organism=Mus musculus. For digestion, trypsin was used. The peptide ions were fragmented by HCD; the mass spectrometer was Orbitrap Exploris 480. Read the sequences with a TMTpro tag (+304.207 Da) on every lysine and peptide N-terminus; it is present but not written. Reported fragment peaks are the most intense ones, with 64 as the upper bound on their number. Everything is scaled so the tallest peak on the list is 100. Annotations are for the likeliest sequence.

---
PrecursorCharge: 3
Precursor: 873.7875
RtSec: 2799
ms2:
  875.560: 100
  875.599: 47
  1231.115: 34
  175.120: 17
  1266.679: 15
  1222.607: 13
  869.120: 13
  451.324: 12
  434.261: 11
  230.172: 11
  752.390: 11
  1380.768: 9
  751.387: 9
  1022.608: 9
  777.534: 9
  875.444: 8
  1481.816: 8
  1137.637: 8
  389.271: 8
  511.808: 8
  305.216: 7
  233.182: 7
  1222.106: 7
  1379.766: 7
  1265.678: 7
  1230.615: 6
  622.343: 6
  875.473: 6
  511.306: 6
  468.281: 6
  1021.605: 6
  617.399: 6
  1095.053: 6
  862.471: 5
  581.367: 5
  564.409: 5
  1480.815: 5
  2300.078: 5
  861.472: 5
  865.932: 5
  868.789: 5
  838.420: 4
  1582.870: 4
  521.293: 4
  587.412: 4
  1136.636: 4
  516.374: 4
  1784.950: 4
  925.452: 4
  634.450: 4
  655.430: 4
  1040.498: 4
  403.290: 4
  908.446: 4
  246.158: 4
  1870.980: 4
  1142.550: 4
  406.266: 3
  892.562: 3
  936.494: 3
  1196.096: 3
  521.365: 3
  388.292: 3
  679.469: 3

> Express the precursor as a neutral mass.
2618.341 Da, the result of (m/z minus 1.00728) times 3.

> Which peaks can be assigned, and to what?
175.120 y1+
246.158 y2+
777.534 y4+
389.271 y4++
892.562 y5+
1021.605 y6+
511.306 y6++
1136.636 y7+
1265.678 y8+
434.261 b1+
521.293 b2+
622.343 b3+
751.387 b4+
838.420 b5+
925.452 b6+
406.266 a1+
305.216 intact tag
511.808 y6++ M+1

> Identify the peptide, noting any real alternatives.
ESTESSNTTIEDEDVKAR
Reliability: 99%